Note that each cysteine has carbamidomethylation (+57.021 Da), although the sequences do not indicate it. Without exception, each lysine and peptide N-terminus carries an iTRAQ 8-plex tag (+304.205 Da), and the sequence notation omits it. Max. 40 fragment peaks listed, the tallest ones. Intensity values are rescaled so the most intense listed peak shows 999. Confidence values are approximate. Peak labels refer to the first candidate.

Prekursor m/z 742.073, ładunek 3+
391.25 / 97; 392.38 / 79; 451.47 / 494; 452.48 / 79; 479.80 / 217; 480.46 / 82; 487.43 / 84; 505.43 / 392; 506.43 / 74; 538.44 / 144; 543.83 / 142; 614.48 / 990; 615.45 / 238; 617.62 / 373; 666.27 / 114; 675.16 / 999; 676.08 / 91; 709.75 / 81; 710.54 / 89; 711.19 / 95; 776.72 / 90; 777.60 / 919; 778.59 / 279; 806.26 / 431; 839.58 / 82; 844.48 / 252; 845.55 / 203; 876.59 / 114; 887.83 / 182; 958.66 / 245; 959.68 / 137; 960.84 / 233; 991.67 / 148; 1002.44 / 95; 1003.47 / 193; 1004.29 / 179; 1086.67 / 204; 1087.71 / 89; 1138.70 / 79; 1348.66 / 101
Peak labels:
| m/z | ion |
|---|---|
| 451.47 | y1 |
| 614.48 | y2 |
| 777.60 | y3 |
| 876.59 | y4 |
| 991.67 | y5 |
| 1138.70 | y6 |
| 392.38 | b1 |
| 505.43 | b2 |
| 958.66 | b6 |
| 479.80 | b6^2+ |
| 1086.67 | b7 |
| 543.83 | b7^2+ |
| 617.62 | b8^2+ |
| 1348.66 | b9 |
| 675.16 | b9^2+ |
| 806.26 | b11^2+ |
| 887.83 | b12^2+ |
| 487.43 | b2-18 |
| 452.48 | y1 isotope |
| 506.43 | b2 isotope |
| 615.45 | y2 isotope |
| 778.59 | y3 isotope |
| 959.68 | b6 isotope |
| 1087.71 | b7 isotope |
Top hit: SLPENIQFDVYYK
ID confidence: almost certain, 99%
Modifications: only the fixed ones; Chemical formula: C90[13C]14H158N22[15N]2O29; Calculated monoisotopic mass: 2223.2037 Da; Matched intensity: 77%; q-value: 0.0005; Residues the ladder does not order: P3-I6

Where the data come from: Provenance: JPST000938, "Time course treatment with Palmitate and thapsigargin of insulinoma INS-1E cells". The sample analysed here came from Rattus rattus. The sample: material: INS-1E insulinoma cells; strain: INS-1E. Protease used: trypsin. Acquisition: CID on LTQ Orbitrap Velos. The fragment scans are low resolution (about ±0.5 m/z).